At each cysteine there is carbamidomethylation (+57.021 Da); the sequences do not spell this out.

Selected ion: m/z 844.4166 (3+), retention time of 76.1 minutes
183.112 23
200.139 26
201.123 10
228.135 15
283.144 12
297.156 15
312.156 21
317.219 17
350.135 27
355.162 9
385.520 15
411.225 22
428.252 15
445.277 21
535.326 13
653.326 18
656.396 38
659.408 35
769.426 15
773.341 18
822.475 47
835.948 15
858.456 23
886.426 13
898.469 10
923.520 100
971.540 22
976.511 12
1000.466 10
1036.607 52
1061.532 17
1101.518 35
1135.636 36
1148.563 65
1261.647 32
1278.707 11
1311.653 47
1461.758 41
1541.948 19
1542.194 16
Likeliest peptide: GEYFSDGSPVDVGNALTYTIQGLK, good
Molecular formula: C113H171N27O39 | Precursor mass error: +2.1 ppm | Bond coverage: 8 of 23 | Protein match: Fibronectin type III domain protein (FUT82_06470, A0A0B7GVV6) | Precursor neutral mass: 2530.228 Da
Assignments:
* 317.219 = y_3
* 445.277 = y_4
* 659.408 = y_6
* 822.475 = y_7
* 923.520 = y_8
* 1036.607 = y_9
* 1278.707 = y_12
* 350.135 = b_3
* 428.252 = y_4-NH3
* 312.156 = int PVD
* 411.225 = int PVDV
Probable second peptide in the scan: QVSLLSYESFLQFK, charge 2, m/z 844.95; its peaks: b_2 228.135, y_4 535.326, y_6 769.426, y_7 898.469, y_8 1061.532, y_9 1148.563, y_10 1261.647, y_12 1461.758

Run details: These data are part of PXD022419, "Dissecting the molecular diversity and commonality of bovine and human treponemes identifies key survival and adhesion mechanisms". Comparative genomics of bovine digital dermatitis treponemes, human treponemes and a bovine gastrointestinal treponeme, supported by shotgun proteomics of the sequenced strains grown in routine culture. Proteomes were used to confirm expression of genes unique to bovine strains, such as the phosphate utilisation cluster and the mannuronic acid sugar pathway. Experimental condition: organism: Treponema phagedenis; material: cell pellet. Enzyme used for proteolysis: trypsin. Instrument for these spectra: Q Exactive.